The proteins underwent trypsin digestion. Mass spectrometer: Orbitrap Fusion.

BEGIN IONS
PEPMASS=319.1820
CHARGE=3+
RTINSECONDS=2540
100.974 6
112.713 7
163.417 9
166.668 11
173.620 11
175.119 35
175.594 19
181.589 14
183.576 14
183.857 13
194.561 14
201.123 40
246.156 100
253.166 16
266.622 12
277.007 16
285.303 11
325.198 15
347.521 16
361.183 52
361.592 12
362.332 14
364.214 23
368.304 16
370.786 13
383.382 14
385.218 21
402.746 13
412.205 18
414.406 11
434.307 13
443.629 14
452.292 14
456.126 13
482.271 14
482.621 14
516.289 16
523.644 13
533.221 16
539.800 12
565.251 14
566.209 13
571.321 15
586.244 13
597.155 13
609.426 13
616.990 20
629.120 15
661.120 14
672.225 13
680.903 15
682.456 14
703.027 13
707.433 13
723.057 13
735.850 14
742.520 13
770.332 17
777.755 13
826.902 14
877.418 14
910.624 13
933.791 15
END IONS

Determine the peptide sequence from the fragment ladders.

Given a precursor m/z of 319.1820 and a charge of 3+, the neutral mass equals 954.524 Da.

y ladder (C-terminus first), start = water + proton (19.018):
y1 175.119: +156.101 = R
y2 246.156: +71.037 = A
y3 361.183: +115.027 = D
y5 571.321: +210.138 = a gap, perhaps L/I + P
From the last y ion up to MH+: 384.21 = residues left unassigned

Series: b; read from: N-terminus; start: a proton (1.007):
b? 385.218: +384.211 = residues left unassigned
b? 482.271: +97.053 = P

Across the two ladders, b 482.271 to the complement of y 361.183: 113.08 = L/I

These singly charged ions give only part of the sequence: {384.211}PLDAR. L = Leu or Ile.

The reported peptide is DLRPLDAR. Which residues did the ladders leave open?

DLR weighs 384.212, for the gap of 384.211.
Whole peptide: calculated 954.525 Da, measured 954.524.

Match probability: 0.99
Peak assignments: [(175.119, "y1"), (201.123, "a2"), (246.156, "y2"), (361.183, "y3"), (364.214, "y6^2+"), (385.218, "b3"), (482.271, "b4"), (571.321, "y5")]